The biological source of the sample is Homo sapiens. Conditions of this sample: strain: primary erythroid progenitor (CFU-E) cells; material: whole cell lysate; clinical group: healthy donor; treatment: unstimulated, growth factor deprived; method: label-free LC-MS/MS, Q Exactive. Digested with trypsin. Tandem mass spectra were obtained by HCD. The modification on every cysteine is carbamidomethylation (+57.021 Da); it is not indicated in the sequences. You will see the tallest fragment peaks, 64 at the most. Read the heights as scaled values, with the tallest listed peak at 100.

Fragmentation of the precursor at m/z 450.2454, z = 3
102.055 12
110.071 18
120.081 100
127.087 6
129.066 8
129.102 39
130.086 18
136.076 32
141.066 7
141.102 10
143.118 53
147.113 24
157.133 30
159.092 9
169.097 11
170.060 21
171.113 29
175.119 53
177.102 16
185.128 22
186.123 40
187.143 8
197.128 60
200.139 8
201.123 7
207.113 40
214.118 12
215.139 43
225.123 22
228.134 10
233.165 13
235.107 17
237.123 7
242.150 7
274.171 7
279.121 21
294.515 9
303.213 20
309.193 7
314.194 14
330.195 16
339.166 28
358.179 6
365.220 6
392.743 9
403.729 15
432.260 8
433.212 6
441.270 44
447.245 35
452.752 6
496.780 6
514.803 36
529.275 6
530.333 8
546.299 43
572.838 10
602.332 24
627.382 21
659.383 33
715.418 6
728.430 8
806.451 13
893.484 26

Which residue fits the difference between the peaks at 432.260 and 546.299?
The interval measures 114.039 and matches asparagine (N), residue mass 114.043.

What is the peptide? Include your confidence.
ELNVSFINEKR, probability 99%

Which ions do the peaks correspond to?
* 102.06 = a1
* 120.08 = immonium F
* 175.12 = y1
* 215.14 = a2
* 225.12 = b2-H2O
* 303.21 = y2
* 330.20 = y5++
* 339.17 = b3-H2O
* 403.73 = y6++
* 432.26 = y3
* 447.25 = y7++
* 496.78 = y8++
* 529.28 = y4-NH3
* 546.30 = y4
* 659.38 = y5
* 806.45 = y6
* 893.48 = y7

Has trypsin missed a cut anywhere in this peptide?
Cleavage did not occur after K10; the total is 1.

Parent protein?
Choline-phosphate cytidylyltransferase B (PCYT1B, Q9Y5K3), residues 229 to 239.

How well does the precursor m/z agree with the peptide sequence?
By calculation the m/z is 450.2455, which means an error of -0.2 ppm.